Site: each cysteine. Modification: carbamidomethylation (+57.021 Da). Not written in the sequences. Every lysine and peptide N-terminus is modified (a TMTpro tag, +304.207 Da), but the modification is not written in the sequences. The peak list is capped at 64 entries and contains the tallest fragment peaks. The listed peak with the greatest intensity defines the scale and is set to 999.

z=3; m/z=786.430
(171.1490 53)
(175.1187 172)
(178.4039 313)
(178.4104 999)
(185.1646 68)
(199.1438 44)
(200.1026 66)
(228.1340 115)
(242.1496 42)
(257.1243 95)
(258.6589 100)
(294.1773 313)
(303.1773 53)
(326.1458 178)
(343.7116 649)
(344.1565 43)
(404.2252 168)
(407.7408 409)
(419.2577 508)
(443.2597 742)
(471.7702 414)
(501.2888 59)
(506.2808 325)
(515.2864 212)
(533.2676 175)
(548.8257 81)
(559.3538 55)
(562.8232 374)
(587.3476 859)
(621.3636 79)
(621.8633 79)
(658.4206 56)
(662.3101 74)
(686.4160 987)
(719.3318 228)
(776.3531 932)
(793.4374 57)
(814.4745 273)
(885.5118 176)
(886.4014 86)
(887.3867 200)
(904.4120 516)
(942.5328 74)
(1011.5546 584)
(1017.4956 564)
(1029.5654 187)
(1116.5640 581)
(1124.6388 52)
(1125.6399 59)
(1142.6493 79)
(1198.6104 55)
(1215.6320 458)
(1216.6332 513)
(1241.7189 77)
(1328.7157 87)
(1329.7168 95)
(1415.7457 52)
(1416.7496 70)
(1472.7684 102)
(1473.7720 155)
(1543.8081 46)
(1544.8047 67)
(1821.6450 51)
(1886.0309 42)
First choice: NPAVQAGSIVVLQGGEETQR
Est. probability: 0.99
Calculated monoisotopic mass: 2356.2671 Da
Bonds covered: 18 of 19
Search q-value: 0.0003
Taxon: Homo sapiens
Observed mass: 2356.268 Da
Assigned peaks:
int(VV-CO): 171.1490
y1: 175.1187
int(VV): 199.1438
int(QA): 200.1026
int(VQ): 228.1340
int(LQ): 242.1496
int(QAG): 257.1243
y2: 303.1773
int(QAGS): 344.1565
y3: 404.2252
b1: 419.2577
y4: 533.2676
a3: 559.3538
b3: 587.3476
a4: 658.4206
y5: 662.3101
b4: 686.4160
y6: 719.3318
y7: 776.3531
b5: 814.4745
b6: 885.5118
y8-H2O: 886.4014
y8-NH3: 887.3867
y8: 904.4120
b7: 942.5328
b8-H2O: 1011.5546
y9: 1017.4956
b8: 1029.5654
y10: 1116.5640
b9-H2O: 1124.6388
b9-H2O 13C: 1125.6399
b9: 1142.6493
y11-NH3: 1198.6104
y11: 1215.6320
y11 13C: 1216.6332
b10: 1241.7189
y12: 1328.7157
y12 13C: 1329.7168
y13: 1415.7457
y13 13C: 1416.7496
y14: 1472.7684
y14 13C: 1473.7720
y15: 1543.8081
y15 13C: 1544.8047

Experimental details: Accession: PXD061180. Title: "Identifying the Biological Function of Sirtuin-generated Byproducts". In terms of species, the sample is from Homo sapiens. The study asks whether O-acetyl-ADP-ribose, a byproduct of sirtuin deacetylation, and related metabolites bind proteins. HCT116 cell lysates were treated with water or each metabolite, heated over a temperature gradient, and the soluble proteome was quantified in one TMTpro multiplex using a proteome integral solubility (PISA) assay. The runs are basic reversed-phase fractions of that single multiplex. Sample details: strain: HCT116; material: cell lysate; extract: soluble fraction after 48-58 °C heat gradient; multiplexed treatments: water control, O-acetyl-ADP-ribose, ADP-ribose, nicotinamide, NAD, AMP (1 mM each). Digestion was done with trypsin. The spectra come from Orbitrap Fusion Lumos, and fragmentation was by HCD.